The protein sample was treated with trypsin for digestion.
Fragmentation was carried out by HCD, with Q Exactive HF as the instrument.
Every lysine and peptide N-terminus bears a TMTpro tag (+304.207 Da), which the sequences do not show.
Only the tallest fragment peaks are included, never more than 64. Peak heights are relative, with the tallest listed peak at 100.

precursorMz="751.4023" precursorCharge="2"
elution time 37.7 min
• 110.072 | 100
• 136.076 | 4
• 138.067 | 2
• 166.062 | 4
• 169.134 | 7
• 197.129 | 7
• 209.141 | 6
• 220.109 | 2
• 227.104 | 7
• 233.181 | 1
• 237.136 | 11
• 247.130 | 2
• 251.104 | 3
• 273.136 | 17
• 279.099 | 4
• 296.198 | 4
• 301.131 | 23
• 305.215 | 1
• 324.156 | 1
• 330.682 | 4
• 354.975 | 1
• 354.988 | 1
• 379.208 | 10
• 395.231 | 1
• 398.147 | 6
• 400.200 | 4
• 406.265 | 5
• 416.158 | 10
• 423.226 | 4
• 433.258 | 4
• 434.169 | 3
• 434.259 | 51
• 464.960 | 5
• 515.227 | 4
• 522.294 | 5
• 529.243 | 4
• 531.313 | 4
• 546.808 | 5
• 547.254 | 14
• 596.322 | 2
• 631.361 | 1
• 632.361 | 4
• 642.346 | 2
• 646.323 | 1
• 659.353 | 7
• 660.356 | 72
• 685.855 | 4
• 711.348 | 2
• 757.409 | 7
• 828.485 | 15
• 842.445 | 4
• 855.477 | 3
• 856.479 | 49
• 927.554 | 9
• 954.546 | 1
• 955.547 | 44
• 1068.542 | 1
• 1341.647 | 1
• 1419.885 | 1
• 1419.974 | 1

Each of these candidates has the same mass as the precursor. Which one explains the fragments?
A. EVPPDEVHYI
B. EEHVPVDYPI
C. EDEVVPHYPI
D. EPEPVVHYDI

D (EPEPVVHYDI).

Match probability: 0.99
Annotated peaks: 110.072 [imm. H], 136.076 [imm. Y], 169.134 [int PV-CO], 197.129 [int PV], 209.141 [int VH-CO], 227.104 [int PE], 237.136 [int VH], 247.130 [y2], 251.104 [int YD-CO], 273.136 [int HY-CO], 279.099 [int YD], 296.198 [int PVV], 301.131 [int HY], 305.215 [cleaved tag], 324.156 [int PEP], 400.200 [int VHY], 406.265 [a1], 416.158 [int HYD], 423.226 [int PEPV], 433.258 [int PVVH], 434.259 [b1], 515.227 [int VHYD], 522.294 [int PEPVV], 529.243 [y4-H2O], 531.313 [b2], 546.808 [b7^2+], 547.254 [y4], 596.322 [int PVVHY], 632.361 [a3], 642.346 [b3-H2O], 646.323 [y5], 659.353 [int PEPVVH], 660.356 [b3], 685.855 [b9^2+], 711.348 [int PVVHYD], 757.409 [b4], 828.485 [a5], 842.445 [y7], 856.479 [b5], 927.554 [a6], 955.547 [b6], 1068.542 [y9]